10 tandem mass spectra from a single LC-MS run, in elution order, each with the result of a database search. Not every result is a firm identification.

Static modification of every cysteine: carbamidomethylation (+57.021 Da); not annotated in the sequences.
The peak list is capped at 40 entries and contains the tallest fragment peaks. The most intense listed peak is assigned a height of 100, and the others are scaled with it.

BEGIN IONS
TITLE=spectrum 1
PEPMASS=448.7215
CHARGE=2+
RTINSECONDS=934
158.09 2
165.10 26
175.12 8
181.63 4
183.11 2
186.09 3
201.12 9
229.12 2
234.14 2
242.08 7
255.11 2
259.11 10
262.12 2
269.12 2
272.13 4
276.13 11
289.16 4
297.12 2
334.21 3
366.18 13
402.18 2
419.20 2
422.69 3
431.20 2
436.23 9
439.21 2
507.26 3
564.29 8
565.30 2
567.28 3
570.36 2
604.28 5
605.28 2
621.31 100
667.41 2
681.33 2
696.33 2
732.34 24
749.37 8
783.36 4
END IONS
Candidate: FQGGAFNR
Posterior probability: 0.99
Matched intensity: 67%
Bonds covered: 7 of 7
Organism: Saccharomyces cerevisiae
Fragment assignments: 158.09 [y1-NH3+], 175.12 [y1+], 186.09 [int QG], 259.11 [b2-NH3+], 262.12 [int FN], 272.13 [y2-NH3+], 276.13 [b2+], 289.16 [y2+], 419.20 [y3-NH3+], 436.23 [y3+], 507.26 [y4+], 564.29 [y5+], 604.28 [y6-NH3+], 621.31 [y6+], 732.34 [y7-NH3+], 749.37 [y7+]

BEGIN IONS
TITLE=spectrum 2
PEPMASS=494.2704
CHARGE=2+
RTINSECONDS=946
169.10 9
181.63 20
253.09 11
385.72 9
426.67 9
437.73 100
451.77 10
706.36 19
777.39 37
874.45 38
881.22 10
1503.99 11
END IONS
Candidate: IPAEETSLK
Posterior probability: 0.90
Matched intensity: 72%
Bonds covered: 3 of 8
Organism: Saccharomyces cerevisiae
Fragment assignments: 169.10 [int PA], 437.73 [y8++], 706.36 [y6+], 777.39 [y7+], 874.45 [y8+]

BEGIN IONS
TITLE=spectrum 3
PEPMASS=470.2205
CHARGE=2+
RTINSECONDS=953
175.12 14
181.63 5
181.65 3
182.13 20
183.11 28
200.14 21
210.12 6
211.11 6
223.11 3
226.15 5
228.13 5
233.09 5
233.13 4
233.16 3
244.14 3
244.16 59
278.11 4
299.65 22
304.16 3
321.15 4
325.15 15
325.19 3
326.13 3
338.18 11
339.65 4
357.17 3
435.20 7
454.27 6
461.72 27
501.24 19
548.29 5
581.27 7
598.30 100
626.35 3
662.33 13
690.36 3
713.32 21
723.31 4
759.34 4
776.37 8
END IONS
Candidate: YNNLMER
Posterior probability: 0.90
Matched intensity: 12%
Bonds covered: 6 of 6
Organism: Saccharomyces cerevisiae
Fragment assignments: 175.12 [y1+], 278.11 [b2+], 304.16 [y2+], 435.20 [y3+], 548.29 [y4+], 662.33 [y5+], 759.34 [y6-NH3+], 776.37 [y6+]

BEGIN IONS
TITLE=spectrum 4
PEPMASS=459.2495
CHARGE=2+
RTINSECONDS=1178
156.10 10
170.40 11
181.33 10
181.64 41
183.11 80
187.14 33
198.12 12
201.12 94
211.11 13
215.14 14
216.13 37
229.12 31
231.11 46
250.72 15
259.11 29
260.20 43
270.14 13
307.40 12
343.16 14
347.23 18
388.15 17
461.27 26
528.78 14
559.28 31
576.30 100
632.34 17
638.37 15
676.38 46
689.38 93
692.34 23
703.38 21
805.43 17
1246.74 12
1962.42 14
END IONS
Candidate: EVIDNSKL
Posterior probability: 0.99
Matched intensity: 50%
Bonds covered: 5 of 7
Organism: Saccharomyces cerevisiae
Fragment assignments: 198.12 [int SK-H2O], 201.12 [a2+], 211.11 [b2-H2O+], 216.13 [int SK], 229.12 [b2+], 260.20 [y2+], 343.16 [int IDN], 347.23 [y3+], 461.27 [y4+], 559.28 [y5-NH3+], 576.30 [y5+], 689.38 [y6+]

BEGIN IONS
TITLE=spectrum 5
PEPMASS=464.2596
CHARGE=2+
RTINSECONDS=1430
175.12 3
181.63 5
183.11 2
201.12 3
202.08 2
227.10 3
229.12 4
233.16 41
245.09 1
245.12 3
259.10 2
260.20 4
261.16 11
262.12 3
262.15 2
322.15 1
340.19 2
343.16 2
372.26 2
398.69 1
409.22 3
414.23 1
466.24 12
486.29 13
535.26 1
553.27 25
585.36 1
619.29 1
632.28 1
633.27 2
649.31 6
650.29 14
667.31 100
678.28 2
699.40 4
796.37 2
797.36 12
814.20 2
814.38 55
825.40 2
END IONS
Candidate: LDNVPEIK
Posterior probability: 0.90
Matched intensity: 9%
Bonds covered: 4 of 7
Organism: Saccharomyces cerevisiae
Fragment assignments: 201.12 [a2+], 229.12 [b2+], 260.20 [y2+], 343.16 [b3+], 486.29 [y4+], 585.36 [y5+], 699.40 [y6+]
Probable co-eluting peptide: IFNSGFSR/2 at m/z 464.24, with 175.12 [y1+], 261.16 [b2+], 262.15 [y2+], 409.22 [y3+], 466.24 [y4+], 553.27 [y5+], 667.31 [y6+], 814.38 [y7+]

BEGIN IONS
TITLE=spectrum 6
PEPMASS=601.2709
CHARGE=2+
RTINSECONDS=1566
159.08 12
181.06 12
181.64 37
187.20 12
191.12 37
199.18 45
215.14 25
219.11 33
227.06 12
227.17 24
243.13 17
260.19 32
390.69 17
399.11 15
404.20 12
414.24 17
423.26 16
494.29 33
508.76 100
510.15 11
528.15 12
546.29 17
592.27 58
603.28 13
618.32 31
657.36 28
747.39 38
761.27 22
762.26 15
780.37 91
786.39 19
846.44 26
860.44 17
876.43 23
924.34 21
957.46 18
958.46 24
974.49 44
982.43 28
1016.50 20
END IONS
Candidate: QDGDEYAYLK
Posterior probability: 0.99
Matched intensity: 28%
Bonds covered: 6 of 9
Organism: Saccharomyces cerevisiae
Fragment assignments: 227.06 [b2-NH3+], 260.19 [y2+], 399.11 [b4-NH3+], 423.26 [y3+], 494.29 [y4+], 528.15 [b5-NH3+], 592.27 [precursor-H2O++], 657.36 [y5+], 761.27 [b7-H2O+], 762.26 [b7-NH3+], 786.39 [y6+], 924.34 [b8-H2O+], 958.46 [y8+]

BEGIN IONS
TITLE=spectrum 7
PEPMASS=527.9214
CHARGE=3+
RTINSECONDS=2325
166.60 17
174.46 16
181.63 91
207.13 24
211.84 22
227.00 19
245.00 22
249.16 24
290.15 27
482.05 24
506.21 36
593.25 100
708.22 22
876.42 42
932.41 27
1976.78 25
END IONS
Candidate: YIIHFDSISSEDR
Posterior probability: 0.90
Matched intensity: 43%
Bonds covered: 4 of 12
Organism: Saccharomyces cerevisiae
Fragment assignments: 249.16 [a2+], 290.15 [y2+], 506.21 [y4+], 593.25 [y5+], 876.42 [b7+]

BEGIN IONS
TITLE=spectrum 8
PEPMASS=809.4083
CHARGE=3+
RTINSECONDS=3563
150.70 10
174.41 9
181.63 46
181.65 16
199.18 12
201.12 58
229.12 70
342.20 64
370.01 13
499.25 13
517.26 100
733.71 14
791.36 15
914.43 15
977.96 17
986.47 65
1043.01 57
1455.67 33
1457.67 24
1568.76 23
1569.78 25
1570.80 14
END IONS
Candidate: DIIIGGLYGHMNIDHFIPTDGK
Posterior probability: 0.60
Fragment assignments: 201.12 [a2+], 229.12 [b2+], 342.20 [b3+], 499.25 [y5-H2O+], 517.26 [y5+], 986.47 [y18++], 1043.01 [y19++]

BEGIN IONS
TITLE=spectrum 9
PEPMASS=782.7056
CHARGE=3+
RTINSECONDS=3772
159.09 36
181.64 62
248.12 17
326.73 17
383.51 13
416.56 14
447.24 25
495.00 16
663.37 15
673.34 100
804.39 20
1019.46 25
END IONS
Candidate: IFWLPDTFGYSSQMPQLCR
Posterior probability: 0.60
Fragment assignments: 159.09 [W immonium], 447.24 [b3+], 673.34 [y5+], 804.39 [y6+], 1019.46 [y8+]

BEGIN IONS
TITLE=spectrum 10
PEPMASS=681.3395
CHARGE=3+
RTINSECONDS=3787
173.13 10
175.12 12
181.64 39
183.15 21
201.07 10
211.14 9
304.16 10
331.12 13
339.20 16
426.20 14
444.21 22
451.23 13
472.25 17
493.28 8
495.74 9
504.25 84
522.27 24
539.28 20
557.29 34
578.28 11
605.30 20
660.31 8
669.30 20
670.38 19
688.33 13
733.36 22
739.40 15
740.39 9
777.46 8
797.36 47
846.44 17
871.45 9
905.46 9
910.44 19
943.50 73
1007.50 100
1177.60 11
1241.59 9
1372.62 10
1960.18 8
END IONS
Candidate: LSGADILMSFPLQM[Oxidation]AFER
Posterior probability: 0.99
Matched intensity: 82%
Bonds covered: 12 of 17
Organism: Saccharomyces cerevisiae
Fragment assignments: 173.13 [a2+], 175.12 [y1+], 183.15 [int PL-CO], 211.14 [int PL], 304.16 [y2+], 331.12 [int SGAD], 339.20 [int PLQ], 426.20 [b5-H2O+], 444.21 [b5+], 451.23 [y3+], 472.25 [y8-CH4SO++], 495.74 [y8-NH3++], 504.25 [y8++], 522.27 [y4+], 539.28 [b6-H2O+], 557.29 [b6+], 605.30 [y5-CH4SO+], 669.30 [y5+], 670.38 [b7+], 733.36 [y6-CH4SO+], 797.36 [y6+], 846.44 [y7-CH4SO+], 910.44 [y7+], 943.50 [y8-CH4SO+], 1007.50 [y8+], 1177.60 [y10-CH4SO+], 1241.59 [y10+], 1372.62 [y11+]

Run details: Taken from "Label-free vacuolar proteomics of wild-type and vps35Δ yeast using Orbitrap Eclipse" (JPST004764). Source species: Saccharomyces cerevisiae. Sample conditions: strain: BY4741; material: isolated vacuoles; genotype: wild type; time: stationary phase. The protein sample was treated with trypsin for digestion. Note that the data were acquired on Orbitrap Eclipse with HCD fragmentation.